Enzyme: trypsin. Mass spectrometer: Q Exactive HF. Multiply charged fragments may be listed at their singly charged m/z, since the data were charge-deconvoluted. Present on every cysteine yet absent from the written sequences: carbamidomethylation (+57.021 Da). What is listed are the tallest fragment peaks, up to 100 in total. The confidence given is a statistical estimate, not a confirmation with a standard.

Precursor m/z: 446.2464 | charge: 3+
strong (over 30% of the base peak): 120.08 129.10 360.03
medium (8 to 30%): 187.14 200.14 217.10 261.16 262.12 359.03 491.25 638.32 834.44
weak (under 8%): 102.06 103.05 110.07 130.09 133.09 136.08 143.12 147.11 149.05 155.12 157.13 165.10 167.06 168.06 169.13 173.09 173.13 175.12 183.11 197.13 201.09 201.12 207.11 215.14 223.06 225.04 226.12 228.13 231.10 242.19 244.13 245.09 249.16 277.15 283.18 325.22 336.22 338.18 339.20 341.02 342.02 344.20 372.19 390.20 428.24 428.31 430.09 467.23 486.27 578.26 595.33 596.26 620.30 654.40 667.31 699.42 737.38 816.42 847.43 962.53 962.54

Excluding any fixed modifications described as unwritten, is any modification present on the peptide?
No, none.

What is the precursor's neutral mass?
Mass (neutral) 1335.717 Da, computed as (m/z − 1.00728) × 3.

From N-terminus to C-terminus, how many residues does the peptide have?
Length: 11 residues.

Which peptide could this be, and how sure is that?
FNIKPVFTENK, probability 0.99

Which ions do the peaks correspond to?
y1 = 147.11, y2 = 261.16, y3 = 390.20, y4 = 491.25, y5 = 638.32, y6 = 737.38, y7 = 834.44, y8 = 962.53, y10^2+ = 595.33, b2 = 262.12, b6 = 699.42, y1-18 = 129.10, y1-17 = 130.09, y2-17 = 244.13, y3-18 = 372.19, y5-18 = 620.30, y7-18 = 816.42, b2-17 = 245.09, b4-17 = 486.27, internal PV-28 = 169.13, internal PV = 197.13, internal NI-28 = 200.14, internal NI = 228.13, internal TE = 231.10, internal IK = 242.19, internal KPV = 325.22, internal PVF = 344.20, immonium E = 102.06, immonium F = 120.08